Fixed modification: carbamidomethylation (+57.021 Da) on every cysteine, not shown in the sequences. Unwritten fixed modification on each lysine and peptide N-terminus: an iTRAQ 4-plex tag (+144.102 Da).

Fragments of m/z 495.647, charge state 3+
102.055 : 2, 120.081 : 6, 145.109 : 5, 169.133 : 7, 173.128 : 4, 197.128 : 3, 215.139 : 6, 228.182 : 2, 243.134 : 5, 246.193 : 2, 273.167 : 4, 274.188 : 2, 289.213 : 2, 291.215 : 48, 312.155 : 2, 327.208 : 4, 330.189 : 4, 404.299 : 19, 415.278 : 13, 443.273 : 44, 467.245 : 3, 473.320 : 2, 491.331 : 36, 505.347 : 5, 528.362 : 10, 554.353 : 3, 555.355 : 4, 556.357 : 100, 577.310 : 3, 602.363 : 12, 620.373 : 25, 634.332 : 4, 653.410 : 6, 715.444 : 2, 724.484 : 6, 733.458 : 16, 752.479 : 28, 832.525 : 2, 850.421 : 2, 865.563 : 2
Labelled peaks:
mz,ion
291.215,y1
404.299,y2
491.331,y3
620.373,y4
733.458,y5
832.525,y6
273.167,b1
330.189,b2
443.273,b3
556.357,b4
653.410,b5
752.479,b6
865.563,b7
274.188,y1-NH3
473.320,y3-H2O
602.363,y4-H2O
715.444,y5-H2O
415.278,a3
528.362,a4
724.484,a6
169.133,int PV-CO
197.128,int PV
215.139,int LE-CO
243.134,int LE
102.055,Imm-E
145.109,cleaved tag
Proposed peptide: QGLLPVLESLK [99%]
Modified residues: only the fixed ones
Monoisotopic mass: 1483.9218 Da
Explained intensity: 90%
Bonds covered: 10 of 10
Protein's organism: Bos taurus
Neutral mass: 1483.919 Da
Order not shown by the fragments: none

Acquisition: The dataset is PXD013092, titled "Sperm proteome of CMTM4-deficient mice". The analysed material came from Mus musculus. Sample details: material: sperm; itraq mix: Cmtm4 knockout and wild type. The digestion used trypsin. The mass spectrometer was Q Exactive.